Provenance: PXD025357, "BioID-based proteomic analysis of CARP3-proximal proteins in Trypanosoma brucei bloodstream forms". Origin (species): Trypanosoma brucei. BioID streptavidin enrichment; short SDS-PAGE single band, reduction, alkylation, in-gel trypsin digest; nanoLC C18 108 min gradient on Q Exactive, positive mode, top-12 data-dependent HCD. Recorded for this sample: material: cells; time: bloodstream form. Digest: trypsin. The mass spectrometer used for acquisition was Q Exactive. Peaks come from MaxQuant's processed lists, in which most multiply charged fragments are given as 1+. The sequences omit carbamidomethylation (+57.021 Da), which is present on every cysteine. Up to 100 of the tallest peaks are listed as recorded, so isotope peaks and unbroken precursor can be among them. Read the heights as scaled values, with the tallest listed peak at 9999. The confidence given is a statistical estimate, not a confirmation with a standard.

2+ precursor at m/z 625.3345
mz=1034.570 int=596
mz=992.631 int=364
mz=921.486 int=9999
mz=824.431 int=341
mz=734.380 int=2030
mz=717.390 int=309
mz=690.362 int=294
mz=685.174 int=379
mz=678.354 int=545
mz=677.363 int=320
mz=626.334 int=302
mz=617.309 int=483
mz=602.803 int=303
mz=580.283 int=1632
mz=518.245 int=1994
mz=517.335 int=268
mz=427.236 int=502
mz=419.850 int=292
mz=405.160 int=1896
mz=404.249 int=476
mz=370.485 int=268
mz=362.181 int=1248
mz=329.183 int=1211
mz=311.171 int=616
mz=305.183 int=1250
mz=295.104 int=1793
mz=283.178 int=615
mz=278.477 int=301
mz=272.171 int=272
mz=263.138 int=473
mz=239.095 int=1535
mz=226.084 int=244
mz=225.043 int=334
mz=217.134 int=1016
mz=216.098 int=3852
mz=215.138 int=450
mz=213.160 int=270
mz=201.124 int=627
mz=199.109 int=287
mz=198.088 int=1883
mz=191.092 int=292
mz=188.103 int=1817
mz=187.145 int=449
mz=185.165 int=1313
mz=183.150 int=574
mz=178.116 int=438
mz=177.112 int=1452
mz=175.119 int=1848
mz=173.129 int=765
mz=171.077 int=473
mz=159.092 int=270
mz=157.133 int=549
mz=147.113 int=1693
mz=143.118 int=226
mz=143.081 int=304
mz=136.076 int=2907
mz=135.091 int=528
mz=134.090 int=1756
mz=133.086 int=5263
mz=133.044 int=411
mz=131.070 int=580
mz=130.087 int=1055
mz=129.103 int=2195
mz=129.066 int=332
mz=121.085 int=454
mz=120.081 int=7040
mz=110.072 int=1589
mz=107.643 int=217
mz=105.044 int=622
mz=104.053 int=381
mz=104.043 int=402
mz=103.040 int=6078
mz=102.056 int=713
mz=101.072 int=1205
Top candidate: NTLPFCIVTGK
Conf.: 0.99
Mods: only the fixed ones
Elemental formula: C56H92N14O16S
Precursor error: +0.6 ppm
Bond coverage: 8 of 10
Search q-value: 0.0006
Protein match: WD repeat-containing protein 19 (Tb11.03.0880, Q387M5)
Species: Trypanosoma brucei
Observed mass: 1248.654 Da
Stretches of unproven order: N1-T2, T9-G10
Interpreted peaks: 147.113 [y1+], 305.183 [y3+], 404.249 [y4+], 517.335 [y5+], 677.363 [y6+], 824.431 [y7+], 921.486 [y8+], 1034.570 [y9+], 216.098 [b2+], 329.183 [b3+], 129.103 [y1-H2O+], 130.087 [y1-NH3+], 198.088 [b2-H2O+], 311.171 [b3-H2O+], 188.103 [a2+], 405.160 [internal PFC], 518.245 [internal LPFC], 617.309 [internal PFCIV], 120.081 [immonium F], 133.044 [immonium C(cam)], 121.085 [immonium F isotope]